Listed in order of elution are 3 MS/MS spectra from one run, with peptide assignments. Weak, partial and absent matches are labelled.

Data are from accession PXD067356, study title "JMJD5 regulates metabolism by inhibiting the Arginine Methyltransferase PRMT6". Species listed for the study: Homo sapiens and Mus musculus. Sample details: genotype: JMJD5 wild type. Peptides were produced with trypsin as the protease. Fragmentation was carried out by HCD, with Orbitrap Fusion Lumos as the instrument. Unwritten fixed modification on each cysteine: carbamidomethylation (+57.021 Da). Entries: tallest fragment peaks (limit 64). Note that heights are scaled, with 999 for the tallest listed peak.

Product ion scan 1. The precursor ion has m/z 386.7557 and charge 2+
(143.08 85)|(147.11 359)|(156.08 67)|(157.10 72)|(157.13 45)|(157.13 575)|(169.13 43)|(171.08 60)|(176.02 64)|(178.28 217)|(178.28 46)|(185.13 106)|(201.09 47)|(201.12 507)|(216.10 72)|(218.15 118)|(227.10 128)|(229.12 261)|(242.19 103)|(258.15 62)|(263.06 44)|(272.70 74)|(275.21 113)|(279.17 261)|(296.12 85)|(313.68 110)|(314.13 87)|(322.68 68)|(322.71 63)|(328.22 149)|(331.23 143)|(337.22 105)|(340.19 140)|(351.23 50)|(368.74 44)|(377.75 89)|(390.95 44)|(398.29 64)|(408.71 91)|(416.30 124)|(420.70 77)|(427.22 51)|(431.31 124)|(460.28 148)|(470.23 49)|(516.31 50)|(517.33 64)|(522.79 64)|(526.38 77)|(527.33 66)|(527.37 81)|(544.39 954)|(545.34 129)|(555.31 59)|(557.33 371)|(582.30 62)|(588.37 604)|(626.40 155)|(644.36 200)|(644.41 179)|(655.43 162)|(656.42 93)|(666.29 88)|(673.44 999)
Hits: unknown

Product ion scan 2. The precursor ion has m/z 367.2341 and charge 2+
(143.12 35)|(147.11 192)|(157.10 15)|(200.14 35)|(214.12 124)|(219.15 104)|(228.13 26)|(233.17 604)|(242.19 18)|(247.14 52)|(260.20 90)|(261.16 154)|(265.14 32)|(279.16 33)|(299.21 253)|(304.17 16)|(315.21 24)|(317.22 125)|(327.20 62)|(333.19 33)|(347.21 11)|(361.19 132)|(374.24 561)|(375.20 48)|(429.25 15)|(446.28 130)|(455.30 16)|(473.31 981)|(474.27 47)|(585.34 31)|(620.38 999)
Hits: {"IFVGGIK": "high"}
Peak assignments:
y1: 147.11
int. VG: 157.10
int. VGG: 214.12
int. FV-CO: 219.15
int. GGI: 228.13
a2: 233.17
y2-H2O: 242.19
int. FV: 247.14
y2: 260.20
b2: 261.16
y3-H2O: 299.21
int. FVG: 304.17
y3: 317.22
int. VGGI: 327.20
int. FVGG: 361.19
y4: 374.24
a5: 446.28
y5: 473.31
b5: 474.27
y6: 620.38

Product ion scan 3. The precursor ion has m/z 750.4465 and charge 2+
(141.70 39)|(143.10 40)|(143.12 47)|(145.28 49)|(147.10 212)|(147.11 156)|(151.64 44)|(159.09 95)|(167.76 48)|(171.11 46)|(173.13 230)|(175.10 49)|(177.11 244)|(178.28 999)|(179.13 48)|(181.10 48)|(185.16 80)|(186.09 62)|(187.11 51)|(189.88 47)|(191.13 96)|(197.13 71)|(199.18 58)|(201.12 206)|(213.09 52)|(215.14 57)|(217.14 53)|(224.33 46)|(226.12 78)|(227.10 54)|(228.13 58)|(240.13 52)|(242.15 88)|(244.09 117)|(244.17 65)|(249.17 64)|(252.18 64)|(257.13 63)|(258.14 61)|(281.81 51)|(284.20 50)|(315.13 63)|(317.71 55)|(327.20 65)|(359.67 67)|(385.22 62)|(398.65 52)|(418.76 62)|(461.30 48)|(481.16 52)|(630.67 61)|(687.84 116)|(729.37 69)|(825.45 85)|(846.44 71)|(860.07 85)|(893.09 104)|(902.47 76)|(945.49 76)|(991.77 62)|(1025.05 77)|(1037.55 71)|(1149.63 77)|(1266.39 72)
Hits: unassigned